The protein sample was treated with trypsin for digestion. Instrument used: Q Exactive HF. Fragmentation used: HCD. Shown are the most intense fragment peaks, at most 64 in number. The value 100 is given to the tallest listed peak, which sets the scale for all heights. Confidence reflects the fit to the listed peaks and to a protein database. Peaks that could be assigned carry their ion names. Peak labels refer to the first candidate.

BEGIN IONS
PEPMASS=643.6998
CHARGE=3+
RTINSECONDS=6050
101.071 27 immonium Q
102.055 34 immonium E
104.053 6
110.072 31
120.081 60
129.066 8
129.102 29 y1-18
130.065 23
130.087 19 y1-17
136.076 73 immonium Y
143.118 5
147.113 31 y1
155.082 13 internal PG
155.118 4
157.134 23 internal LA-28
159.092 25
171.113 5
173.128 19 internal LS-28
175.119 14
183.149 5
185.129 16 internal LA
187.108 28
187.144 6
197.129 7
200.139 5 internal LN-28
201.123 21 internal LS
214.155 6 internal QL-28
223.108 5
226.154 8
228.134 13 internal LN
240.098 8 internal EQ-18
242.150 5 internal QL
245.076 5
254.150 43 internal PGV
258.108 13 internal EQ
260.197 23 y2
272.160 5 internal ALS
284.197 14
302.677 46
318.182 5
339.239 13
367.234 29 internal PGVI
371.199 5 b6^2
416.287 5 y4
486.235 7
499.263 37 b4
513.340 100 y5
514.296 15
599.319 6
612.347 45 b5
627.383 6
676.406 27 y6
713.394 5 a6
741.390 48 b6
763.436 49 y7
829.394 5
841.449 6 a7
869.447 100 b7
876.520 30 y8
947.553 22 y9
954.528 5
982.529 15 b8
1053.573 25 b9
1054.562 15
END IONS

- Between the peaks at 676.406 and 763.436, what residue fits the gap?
  The gap comes to 87.030. The residue that fits is serine (S), residue mass 87.032.

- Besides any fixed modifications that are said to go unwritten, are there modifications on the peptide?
  No, none to report.

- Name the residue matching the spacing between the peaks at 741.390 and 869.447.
  Gap of 128.057 observed, consistent with residue mass 128.059 for glutamine (Q).

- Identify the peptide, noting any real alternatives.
  RLNDLEQLALSYPGVIK - almost certain

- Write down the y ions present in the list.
  y1, y2, y4, y5, y6, y7, y8 and y9.

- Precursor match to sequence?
  The calculated m/z equals 643.6983; accordingly, the error equals +2.3 ppm.

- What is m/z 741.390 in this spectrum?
  m/z 741.390 is labelled b6, which refers to the first 6 residues (RLNDLE), charge 1+.

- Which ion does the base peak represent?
  The ion y5 gives the peak at m/z 513.340; it corresponds to the last 5 residues (PGVIK), charge 1+.